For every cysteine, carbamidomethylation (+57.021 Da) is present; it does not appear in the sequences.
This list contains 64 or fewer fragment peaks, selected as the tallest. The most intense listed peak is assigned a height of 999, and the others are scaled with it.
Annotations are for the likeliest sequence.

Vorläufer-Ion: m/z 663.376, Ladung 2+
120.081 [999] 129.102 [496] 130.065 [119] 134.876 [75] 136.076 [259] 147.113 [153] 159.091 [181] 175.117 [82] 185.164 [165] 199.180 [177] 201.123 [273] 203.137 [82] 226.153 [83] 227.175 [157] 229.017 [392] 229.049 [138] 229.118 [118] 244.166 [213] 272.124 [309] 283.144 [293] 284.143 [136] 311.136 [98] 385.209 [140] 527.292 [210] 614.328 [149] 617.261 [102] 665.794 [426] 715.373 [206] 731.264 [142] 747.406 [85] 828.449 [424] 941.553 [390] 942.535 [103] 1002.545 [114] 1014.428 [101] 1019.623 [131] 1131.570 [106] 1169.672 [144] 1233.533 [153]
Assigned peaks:
* 147.113 = y1 +K
* 244.166 = y2 +P
* 527.292 = y4 +PW
* 614.328 = y5 +S
* 715.373 = y6 +T
* 828.449 = y7 +L
* 941.553 = y8 +L
* 1169.672 = y10 +DI
* 272.124 = b3 +GVD
* 385.209 = b4 +I
* 226.153 = y2-H2O
* 129.102 = a2
* 159.091 = W immonium
Suggested sequence: GVDILLTSPWPK (prob. 0.99)
Mods: none | Molecular formula: C63H100N14O17 | Explained intensity: 38% | Cleavages seen: 9 of 11 | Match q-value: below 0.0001 | Source protein: CWF19-like protein 1 (CWF19L1, Q69YN2) | Protein positions: 148-159 | Protein's organism: Homo sapiens | Precursor neutral mass: 1324.737 Da | Order not shown by the fragments: G1-V2, P9-W10

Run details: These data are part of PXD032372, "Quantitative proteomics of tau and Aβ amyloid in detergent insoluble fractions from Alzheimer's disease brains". The origin of the sample is Homo sapiens. Recorded for this sample: material: frontal cortex; clinical group: Alzheimer's disease. The digesting enzyme was trypsin. Acquisition details: instrument Orbitrap Eclipse, fragmentation HCD.